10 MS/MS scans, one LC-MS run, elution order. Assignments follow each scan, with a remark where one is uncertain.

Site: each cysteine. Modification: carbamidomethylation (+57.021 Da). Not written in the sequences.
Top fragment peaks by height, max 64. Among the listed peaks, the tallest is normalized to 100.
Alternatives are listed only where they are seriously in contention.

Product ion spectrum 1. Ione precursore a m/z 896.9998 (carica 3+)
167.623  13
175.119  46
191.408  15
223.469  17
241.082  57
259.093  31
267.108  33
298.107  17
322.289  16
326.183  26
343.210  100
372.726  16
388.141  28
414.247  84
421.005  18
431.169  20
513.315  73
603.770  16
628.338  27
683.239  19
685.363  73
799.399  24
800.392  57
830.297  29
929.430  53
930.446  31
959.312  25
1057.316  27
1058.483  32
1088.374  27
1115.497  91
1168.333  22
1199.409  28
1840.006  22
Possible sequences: {"EHYS[+79.9663]DSEEEEEEGEEDGDVAPAR via the M+1 peak": "60%", "EHYSDS[+79.9663]EEEEEEGEEDGDVAPAR via the M+1 peak": "35%"}
Neutral mass: 2687.978 Da (M+1 peak)
Annotation for the leading candidate: 175.12 = y1, 241.08 = int EE-H2O, 259.09 = int EE, 267.11 = b2, 326.18 = y3-NH3, 343.21 = y3, 414.25 = y4, 513.32 = y5, 628.34 = y6, 685.36 = y7, 800.39 = y8, 830.30 = b7-H3PO4, 929.43 = y9, 1057.32 = b8, 1058.48 = y10, 1088.37 = b9-H3PO4, 1115.50 = y11

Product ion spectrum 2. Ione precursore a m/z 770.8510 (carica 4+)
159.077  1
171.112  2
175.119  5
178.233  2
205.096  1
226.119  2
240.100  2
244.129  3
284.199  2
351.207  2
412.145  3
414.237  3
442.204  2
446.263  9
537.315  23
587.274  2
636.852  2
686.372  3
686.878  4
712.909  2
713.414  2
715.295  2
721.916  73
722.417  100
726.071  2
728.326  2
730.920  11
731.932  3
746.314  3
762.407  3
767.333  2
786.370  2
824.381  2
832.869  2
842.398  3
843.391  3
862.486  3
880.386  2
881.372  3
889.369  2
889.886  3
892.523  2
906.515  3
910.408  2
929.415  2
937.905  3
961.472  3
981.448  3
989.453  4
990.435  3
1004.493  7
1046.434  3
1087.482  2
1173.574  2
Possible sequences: {"KDAVQQDGFNSLNTAHTTENHGTGN[+0.9840]HSAQ": "70%", "KDAVQQDGFNSLNTAHTTEN[+0.9840]HGTGNHSAQ": "10%"}
Neutral mass: 3079.375 Da
Annotation for the leading candidate: 226.12 = b2-H2O, 244.13 = b2, 414.24 = b4, 442.20 = y4, 715.30 = y7, 746.31 = y14++, 786.37 = b15-H2O++, 824.38 = b8-H2O, 842.40 = b8, 880.39 = b25+++, 889.37 = y17++, 961.47 = a9, 989.45 = b9

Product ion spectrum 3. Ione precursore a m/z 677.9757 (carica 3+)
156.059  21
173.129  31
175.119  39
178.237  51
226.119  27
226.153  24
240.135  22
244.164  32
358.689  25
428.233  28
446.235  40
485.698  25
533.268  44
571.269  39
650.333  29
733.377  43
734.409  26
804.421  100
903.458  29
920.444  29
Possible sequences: {"QSSVTS[+79.9663]QSQDVASLSSPSR via the M+1 peak": "20%", "QSS[+79.9663]VTSQSQDVASLSSPSR via the M+1 peak": "20%", "QSSVTSQS[+79.9663]QDVASLSSPSR via the M+1 peak": "20%", "QS[+79.9663]SVTSQSQDVASLSSPSR via the M+1 peak": "20%"}
Neutral mass: 2030.905 Da (M+1 peak)
Annotation for the leading candidate: 175.12 = y1, 446.24 = y4, 533.27 = y5, 733.38 = y7, 804.42 = y8

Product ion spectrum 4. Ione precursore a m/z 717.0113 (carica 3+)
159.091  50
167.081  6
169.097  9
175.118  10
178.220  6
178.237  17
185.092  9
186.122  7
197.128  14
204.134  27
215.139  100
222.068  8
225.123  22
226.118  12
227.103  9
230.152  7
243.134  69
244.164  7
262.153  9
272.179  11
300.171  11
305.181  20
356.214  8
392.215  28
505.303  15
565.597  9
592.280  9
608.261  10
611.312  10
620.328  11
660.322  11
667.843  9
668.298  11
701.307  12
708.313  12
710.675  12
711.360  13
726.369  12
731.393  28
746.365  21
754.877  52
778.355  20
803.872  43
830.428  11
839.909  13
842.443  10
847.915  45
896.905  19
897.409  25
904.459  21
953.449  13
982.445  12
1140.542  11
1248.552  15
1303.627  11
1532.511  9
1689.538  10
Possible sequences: {"ELLWSAEHRS[+79.9663]QPELSTGK via the M+1 peak": "75%", "ELLWS[+79.9663]AEHRSQPELSTGK via the M+1 peak": "25%"}
Neutral mass: 2148.012 Da (M+1 peak)
Annotation for the leading candidate: 159.09 = imm. W, 186.12 = y2-H2O, 204.13 = y2, 215.14 = a2, 225.12 = b2-H2O, 226.12 = int QP, 227.10 = int PE, 243.13 = b2, 300.17 = int LW, 305.18 = y3, 356.21 = b3, 392.22 = y4, 505.30 = y5, 611.31 = b5-H2O, 710.68 = precursor-H2O+++, 711.36 = y13-H3PO4++, 731.39 = y7, 754.88 = y14-H3PO4++, 803.87 = y14++, 847.92 = y15-H3PO4++, 896.91 = y15++, 897.41 = y15++ 13C, 904.46 = y16-H3PO4++, 953.45 = y16++

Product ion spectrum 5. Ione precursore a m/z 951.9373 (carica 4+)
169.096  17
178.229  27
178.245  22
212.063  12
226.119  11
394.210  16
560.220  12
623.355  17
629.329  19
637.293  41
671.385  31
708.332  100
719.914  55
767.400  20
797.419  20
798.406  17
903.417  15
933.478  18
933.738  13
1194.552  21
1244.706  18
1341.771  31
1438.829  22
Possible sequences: {"TVSET[+79.9663]PAVPPVSEDEDDDDDATPPPVIAPRPEHTK via the M+1 peak": "30%", "TVS[+79.9663]ETPAVPPVSEDEDDDDDATPPPVIAPRPEHTK via the M+1 peak": "15%", "T[+79.9663]VSETPAVPPVSEDEDDDDDATPPPVIAPRPEHTK via the M+1 peak": "10%"}
Neutral mass: 3803.720 Da (M+1 peak)
Annotation for the leading candidate: 671.39 = y12++, 719.91 = y13++, 767.40 = b8-H3PO4, 1244.71 = y11, 1341.77 = y12, 1438.83 = y13

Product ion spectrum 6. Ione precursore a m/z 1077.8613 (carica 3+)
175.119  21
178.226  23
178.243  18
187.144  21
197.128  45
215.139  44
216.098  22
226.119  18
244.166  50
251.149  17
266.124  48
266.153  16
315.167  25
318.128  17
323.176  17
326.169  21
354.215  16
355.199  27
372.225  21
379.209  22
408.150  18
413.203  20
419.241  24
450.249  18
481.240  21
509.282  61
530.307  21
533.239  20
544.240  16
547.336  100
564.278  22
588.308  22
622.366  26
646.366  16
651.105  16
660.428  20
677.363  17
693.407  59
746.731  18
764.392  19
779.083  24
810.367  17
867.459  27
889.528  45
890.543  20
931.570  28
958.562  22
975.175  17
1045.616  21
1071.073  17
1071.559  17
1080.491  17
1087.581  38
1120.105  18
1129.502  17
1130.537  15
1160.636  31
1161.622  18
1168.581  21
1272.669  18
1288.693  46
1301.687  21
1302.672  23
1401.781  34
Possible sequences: {"PGPTQTLS[+79.9663]PNGENNNDIIQDNGTIIPFRK via the M+1 peak": "70%", "PGPTQT[+79.9663]LSPNGENNNDIIQDNGTIIPFRK via the M+1 peak": "15%"}
Neutral mass: 3230.562 Da (M+1 peak)
Annotation for the leading candidate: 481.24 = b5, 530.31 = y4-NH3, 547.34 = y4, 564.28 = b6-H2O, 660.43 = y5, 677.36 = b7-H2O, 764.39 = b8-H3PO4, 931.57 = y8, 1045.62 = y9, 1160.64 = y10, 1288.69 = y11, 1401.78 = y12

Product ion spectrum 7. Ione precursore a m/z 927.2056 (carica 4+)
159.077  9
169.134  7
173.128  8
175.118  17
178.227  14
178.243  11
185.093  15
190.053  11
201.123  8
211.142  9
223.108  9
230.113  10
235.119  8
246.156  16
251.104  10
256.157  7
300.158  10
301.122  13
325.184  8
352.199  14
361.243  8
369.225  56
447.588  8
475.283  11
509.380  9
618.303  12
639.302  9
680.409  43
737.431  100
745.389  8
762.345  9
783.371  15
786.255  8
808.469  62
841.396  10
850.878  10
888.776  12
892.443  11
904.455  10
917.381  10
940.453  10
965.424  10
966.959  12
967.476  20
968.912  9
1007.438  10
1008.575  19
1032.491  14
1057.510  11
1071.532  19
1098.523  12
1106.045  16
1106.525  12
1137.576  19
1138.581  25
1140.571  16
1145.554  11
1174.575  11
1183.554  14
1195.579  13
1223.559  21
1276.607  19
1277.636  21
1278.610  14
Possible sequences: {"SAEKELSSAVS[+79.9663]PPNLHSDTPTFSYASLAGPTIPPR via the M+1 peak": "35%", "SAEKELS[+79.9663]SAVSPPNLHSDTPTFSYASLAGPTIPPR via the M+1 peak": "20%", "SAEKELSS[+79.9663]AVSPPNLHSDTPTFSYASLAGPTIPPR via the M+1 peak": "20%", "S[+79.9663]AEKELSSAVSPPNLHSDTPTFSYASLAGPTIPPR via the M+1 peak": "5%"}
Neutral mass: 3704.793 Da (M+1 peak)
Annotation for the leading candidate: 159.08 = b2, 173.13 = int LS-CO, 175.12 = y1, 201.12 = int LS, 211.14 = int IP, 223.11 = int SY-CO, 251.10 = int SY, 300.16 = int TPT, 352.20 = y3-NH3, 369.23 = y3, 680.41 = y6, 737.43 = y7, 808.47 = y8, 965.42 = b18++, 966.96 = b19-H3PO4++, 1007.44 = b19-NH3++, 1008.58 = y10, 1071.53 = b11-H3PO4

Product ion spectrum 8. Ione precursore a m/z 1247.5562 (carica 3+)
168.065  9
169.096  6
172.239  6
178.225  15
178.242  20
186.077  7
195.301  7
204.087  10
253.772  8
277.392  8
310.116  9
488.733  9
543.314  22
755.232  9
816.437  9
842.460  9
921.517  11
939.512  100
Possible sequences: {"GHDLS[+79.9663]PLASDILTNTSGSM[+15.9949]DEGDDYLPPTTPAVEK via the M+1 peak": "25%", "GHDLS[+79.9663]PLASDILTN[+0.9840]TSGSM[+15.9949]DEGDDYLPPTTPAVEK": "10%", "GHDLSPLAS[+79.9663]DILTNTSGSM[+15.9949]DEGDDYLPPTTPAVEK via the M+1 peak": "5%"}
Neutral mass: 3739.647 Da (M+1 peak)
Annotation for the leading candidate: 169.10 = int PA, 310.12 = b3, 543.31 = y5, 842.46 = y8, 921.52 = y9-H2O, 939.51 = y9

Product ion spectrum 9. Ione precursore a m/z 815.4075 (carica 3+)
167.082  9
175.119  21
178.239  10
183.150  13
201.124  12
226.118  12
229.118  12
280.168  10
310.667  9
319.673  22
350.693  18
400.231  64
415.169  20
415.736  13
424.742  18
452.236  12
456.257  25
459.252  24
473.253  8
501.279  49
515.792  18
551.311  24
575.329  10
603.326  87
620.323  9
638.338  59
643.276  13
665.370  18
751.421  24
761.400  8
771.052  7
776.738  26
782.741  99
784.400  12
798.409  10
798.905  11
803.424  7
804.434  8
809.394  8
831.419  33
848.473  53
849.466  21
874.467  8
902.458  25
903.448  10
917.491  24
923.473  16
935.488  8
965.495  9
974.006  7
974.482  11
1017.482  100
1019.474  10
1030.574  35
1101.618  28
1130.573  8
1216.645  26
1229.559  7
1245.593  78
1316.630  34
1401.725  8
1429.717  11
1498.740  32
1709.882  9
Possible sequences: {"KGLEFPMTDLDM[+15.9949]LSPIHTPQR via the M+2 peak": "90%", "KGLEFPM[+15.9949]TDLDMLSPIHTPQR via the M+2 peak": "10%"}
Elemental formula: C107H172N28O33S2
Matched intensity: 33%
Bond coverage: 9 of 20
Neutral mass: 2443.201 Da (M+2 peak)
Residues the ladder does not order: K1-F5, P6-M7, T8-D9, L10-S14, P19-Q20
Annotation for the leading candidate: 175.12 = y1, 310.67 = y5-H2O++, 319.67 = y5++, 400.23 = y3, 415.74 = y7-H2O++, 424.74 = y7++, 459.25 = y8-H2O++, 501.28 = y4, 515.79 = y9-H2O++, 575.33 = b5, 620.32 = y5-H2O, 638.34 = y5, 751.42 = y6, 803.42 = b7, 804.43 = b7 13C, 848.47 = y7, 917.49 = y8-H2O, 1019.47 = b9, 1030.57 = y9-H2O

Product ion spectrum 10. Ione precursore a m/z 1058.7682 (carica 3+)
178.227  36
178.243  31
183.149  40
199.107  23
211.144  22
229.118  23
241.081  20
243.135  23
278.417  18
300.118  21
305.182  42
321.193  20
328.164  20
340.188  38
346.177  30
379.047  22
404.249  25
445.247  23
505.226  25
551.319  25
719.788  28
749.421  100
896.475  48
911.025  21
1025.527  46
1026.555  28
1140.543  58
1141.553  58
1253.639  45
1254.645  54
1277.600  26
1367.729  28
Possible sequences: {"MKES[+79.9663]ETFSDS[+79.9663]S[+79.9663]PIEIIDEFPTFVSAK": "15%", "MKESETFS[+79.9663]DS[+79.9663]S[+79.9663]PIEIIDEFPTFVSAK": "15%", "MKES[+79.9663]ETFS[+79.9663]DSS[+79.9663]PIEIIDEFPTFVSAK": "15%", "MKESET[+79.9663]FSDS[+79.9663]S[+79.9663]PIEIIDEFPTFVSAK": "10%"}
Neutral mass: 3173.283 Da
Annotation for the leading candidate: 305.18 = y3, 328.16 = int FPT-H2O, 340.19 = int PIE, 346.18 = int FPT, 404.25 = y4, 505.23 = int IDEF, 551.32 = y5, 749.42 = y7, 896.48 = y8, 1025.53 = y9, 1140.54 = y10, 1141.55 = y10 13C, 1253.64 = y11, 1254.65 = y11 13C

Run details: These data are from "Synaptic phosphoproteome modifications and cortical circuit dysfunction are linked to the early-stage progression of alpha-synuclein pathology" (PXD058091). The sample was sourced from Mus musculus. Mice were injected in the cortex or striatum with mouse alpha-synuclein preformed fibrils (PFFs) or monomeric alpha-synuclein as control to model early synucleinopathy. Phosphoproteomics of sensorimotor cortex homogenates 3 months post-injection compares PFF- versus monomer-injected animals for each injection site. Proteolytic enzyme: trypsin. For these measurements the instrument was Orbitrap Fusion Lumos and fragmentation was done by HCD.